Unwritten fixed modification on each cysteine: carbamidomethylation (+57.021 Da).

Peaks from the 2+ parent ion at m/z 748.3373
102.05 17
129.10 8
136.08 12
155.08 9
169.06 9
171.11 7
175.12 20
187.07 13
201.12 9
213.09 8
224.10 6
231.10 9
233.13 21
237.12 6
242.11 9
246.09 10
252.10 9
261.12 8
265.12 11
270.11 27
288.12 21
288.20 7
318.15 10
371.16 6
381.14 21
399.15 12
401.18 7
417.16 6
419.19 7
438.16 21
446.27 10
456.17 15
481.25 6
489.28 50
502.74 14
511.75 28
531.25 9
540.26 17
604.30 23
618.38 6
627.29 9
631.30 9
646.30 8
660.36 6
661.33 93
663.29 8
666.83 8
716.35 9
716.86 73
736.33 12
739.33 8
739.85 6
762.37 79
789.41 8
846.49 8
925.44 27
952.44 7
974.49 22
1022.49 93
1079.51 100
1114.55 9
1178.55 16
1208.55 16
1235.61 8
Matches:
* EGTEGPYTGN[+0.9840]GGSLR (0.99)
Theoretical neutral mass: 1494.6587 Da; Mass error: +0.9 ppm; Organism: Streptomyces albidoflavus; Order not fixed by the main ion series: E1-G2, G11-S13
Annotated peaks:
102.05 17 a1
129.10 8 ?
136.08 12 immonium Y
155.08 9 internal GP
169.06 9 b2-18
171.11 7 ?
175.12 20 y1
187.07 13 b2
201.12 9 internal SL
213.09 8 internal TE-18
224.10 6 ?
231.10 9 internal TE
233.13 21 internal PY-28
237.12 6 internal YT-28
242.11 9 ?
246.09 10 ?
252.10 9 ?
261.12 8 internal PY
265.12 11 internal YT
270.11 27 b3-18
288.12 21 b3
288.20 7 y2
318.15 10 internal GPY
371.16 6 ?
381.14 21 ?
399.15 12 b4-18
401.18 7 ?
417.16 6 b4
419.19 7 internal GPYT
438.16 21 ?
446.27 10 ?
456.17 15 b5-18
481.25 6 ?
489.28 50 y5
502.74 14 y10-18^2+
511.75 28 y10^2+
531.25 9 y11-18^2+
540.26 17 y11^2+
604.30 23 y6
618.38 6 ?
627.29 9 ?
631.30 9 ?
646.30 8 y13-18^2+
660.36 6 ?
661.33 93 y7
663.29 8 ?
666.83 8 ?
716.35 9 ?
716.86 73 ?
736.33 12 ?
739.33 8 parent-18^2+
739.85 6 ?
762.37 79 y8
789.41 8 ?
846.49 8 ?
925.44 27 y9
952.44 7 ?
974.49 22 ?
1022.49 93 y10
1079.51 100 y11
1114.55 9 ?
1178.55 16 ?
1208.55 16 y12
1235.61 8 ?

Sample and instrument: The sample was digested using trypsin. Instrument: Orbitrap Exploris 480, HCD.